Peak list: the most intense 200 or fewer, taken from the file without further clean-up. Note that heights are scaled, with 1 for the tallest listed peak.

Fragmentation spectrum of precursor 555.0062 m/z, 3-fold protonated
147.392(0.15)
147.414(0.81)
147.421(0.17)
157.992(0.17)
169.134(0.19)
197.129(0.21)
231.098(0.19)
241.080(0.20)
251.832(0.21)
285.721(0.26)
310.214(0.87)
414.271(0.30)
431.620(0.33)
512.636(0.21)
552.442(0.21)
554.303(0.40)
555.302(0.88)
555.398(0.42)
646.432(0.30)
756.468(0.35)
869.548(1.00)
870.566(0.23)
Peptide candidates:
* EELPVLIIVDKPGLK (0.90)
Modifications: none
Formula: C78H135N17O22
Monoisotopic mass: 1661.9968 Da
Mass error: +0.0 ppm
Intensity explained: 40%
Bond coverage: 4 of 14
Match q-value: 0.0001
Protein: Uncharacterized protein LOC113502290 isoform X1 (LOC113502290, A0A7E5WHH4)
Protein's organism: Trichoplusia ni
Precursor neutral mass: 1661.997 Da
Stretches of unproven order: E1-L3, P4-I7, V9-K11, P12-K15
Explained peaks: a2+ at 231.098; b2-H2O+ at 241.080; internal LPV at 310.214; y4+ at 414.271; y12++ at 646.432; y7+ at 756.468; y8+ at 869.548

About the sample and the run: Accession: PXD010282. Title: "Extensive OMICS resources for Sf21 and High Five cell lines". The study's record names Spodoptera frugiperda and Trichoplusia ni. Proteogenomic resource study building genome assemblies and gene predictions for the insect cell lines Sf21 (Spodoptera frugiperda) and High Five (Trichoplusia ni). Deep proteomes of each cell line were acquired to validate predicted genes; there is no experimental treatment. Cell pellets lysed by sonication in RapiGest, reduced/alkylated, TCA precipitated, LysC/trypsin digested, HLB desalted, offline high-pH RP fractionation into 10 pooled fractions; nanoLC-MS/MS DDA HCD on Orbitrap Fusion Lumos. The sample: strain: High Five; material: cells; extract: tryptic peptides, high pH reversed-phase prefractionated; method: MaxQuant Andromeda peak list, HCD FTMS. Enzymatic digestion was performed using trypsin. The peak lists were processed by MaxQuant, which moves fragments of known charge to their 1+ m/z.